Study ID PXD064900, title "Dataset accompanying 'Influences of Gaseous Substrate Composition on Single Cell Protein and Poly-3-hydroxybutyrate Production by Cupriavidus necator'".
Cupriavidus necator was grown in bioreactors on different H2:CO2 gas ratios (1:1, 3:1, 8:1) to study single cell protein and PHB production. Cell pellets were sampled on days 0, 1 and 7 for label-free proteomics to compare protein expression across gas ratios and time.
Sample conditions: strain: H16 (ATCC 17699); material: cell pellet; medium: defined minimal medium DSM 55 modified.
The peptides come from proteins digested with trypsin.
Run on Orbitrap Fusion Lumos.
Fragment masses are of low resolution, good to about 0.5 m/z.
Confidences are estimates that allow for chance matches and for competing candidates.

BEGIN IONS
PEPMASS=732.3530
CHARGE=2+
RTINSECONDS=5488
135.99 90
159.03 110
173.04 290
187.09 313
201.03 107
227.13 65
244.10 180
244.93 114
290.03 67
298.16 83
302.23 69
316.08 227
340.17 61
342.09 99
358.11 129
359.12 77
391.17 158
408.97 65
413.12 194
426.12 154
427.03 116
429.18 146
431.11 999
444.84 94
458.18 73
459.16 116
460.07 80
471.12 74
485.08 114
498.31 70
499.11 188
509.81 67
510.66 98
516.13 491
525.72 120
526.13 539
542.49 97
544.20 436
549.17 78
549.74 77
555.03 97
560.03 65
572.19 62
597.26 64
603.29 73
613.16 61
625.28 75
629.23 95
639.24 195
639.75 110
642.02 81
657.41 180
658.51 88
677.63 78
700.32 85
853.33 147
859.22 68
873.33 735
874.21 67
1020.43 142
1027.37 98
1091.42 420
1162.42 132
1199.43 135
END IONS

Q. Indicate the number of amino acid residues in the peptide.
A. 13 residues.

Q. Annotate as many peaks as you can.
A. 408.97 [y(3) +YAR]; 613.16 [y(5) +FG]; 873.33 [y(7) +PY]; 1020.43 [y(8) +M(ox)]; 510.66 [y(8)²⁺]; 1091.42 [y(9) +A]; 1162.42 [y(10) +A]; 201.03 [b(2) +SI]; 302.23 [b(3) +T]; 391.17 [y(3)-H2O]; 426.12 [b(5)-H2O]; 173.04 [a(2)]; 135.99 [Y immonium]; 874.21 [y(7)+i]

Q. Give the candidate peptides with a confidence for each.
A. SITAAM(ox)PYFGYAR (0.99)